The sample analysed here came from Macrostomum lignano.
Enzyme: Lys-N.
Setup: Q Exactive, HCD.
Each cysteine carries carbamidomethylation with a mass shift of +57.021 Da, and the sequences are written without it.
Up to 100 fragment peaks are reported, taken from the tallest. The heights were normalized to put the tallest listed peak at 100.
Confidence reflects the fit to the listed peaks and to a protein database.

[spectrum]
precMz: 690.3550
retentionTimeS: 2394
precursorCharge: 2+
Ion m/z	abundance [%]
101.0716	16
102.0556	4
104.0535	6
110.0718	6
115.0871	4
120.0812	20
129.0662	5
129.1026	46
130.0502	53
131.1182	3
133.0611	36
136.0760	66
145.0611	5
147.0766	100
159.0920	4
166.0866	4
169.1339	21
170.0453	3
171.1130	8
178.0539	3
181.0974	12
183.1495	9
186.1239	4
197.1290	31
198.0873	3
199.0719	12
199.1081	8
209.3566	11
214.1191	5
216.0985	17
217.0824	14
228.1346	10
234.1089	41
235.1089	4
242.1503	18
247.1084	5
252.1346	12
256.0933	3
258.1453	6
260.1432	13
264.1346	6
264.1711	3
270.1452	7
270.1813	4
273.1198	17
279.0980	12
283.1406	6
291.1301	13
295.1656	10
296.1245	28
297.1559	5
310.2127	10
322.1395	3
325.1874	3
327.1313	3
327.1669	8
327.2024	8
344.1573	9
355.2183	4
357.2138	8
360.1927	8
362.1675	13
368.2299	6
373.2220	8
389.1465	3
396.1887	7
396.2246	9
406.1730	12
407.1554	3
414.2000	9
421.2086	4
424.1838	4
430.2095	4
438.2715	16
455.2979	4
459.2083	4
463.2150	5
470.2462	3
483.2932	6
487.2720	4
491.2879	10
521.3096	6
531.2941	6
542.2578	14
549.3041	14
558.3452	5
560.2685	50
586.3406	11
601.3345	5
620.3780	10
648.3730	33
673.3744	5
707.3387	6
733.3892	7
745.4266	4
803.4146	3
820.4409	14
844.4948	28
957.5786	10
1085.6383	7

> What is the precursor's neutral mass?
With 1.00728 as the proton mass, (m/z − 1.00728) × 2 = 1378.695 Da.

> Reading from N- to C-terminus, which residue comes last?
Q (glutamine).

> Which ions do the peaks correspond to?
147.0766 is y1 | 130.0502 is y1-NH3 | 560.2685 is y6 | 234.1089 is y2 | 120.0812 is imm F | 216.0985 is y2-H2O | 273.1198 is y3-H2O | 101.0716 is imm Q | 217.0824 is y2-NH3 | 542.2578 is y6-H2O | 820.4409 is b7 | 362.1675 is y4 | 291.1301 is y3 | 260.1432 is b2 | 252.1346 is internal PTA-H2O | 586.3406 is b5 | 344.1573 is y4-H2O | 414.2000 is internal PTAGS | 327.1669 is internal PTAG | 327.2024 is internal INV | 270.1452 is internal PTA | 104.0535 is imm M | 707.3387 is y7 | 558.3452 is a5 | 463.2150 is y5 | 129.0662 is y1-H2O | 673.3744 is b6 | 487.2720 is b4 | 455.2979 is internal KINV | 355.2183 is b3-H2O | 470.2462 is b4-NH3 | 803.4146 is b7-NH3

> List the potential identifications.
MKINVSFPTAGSQ (prob. 99%)

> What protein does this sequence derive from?
Small ribosomal subunit protein eS6 (BOX15_Mlig027410g1, A0A267EI14), residues 3 to 15; it is shared, with other genes numbering 2.

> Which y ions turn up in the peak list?
y1, y2, y3, y4, y5, y6 and y7.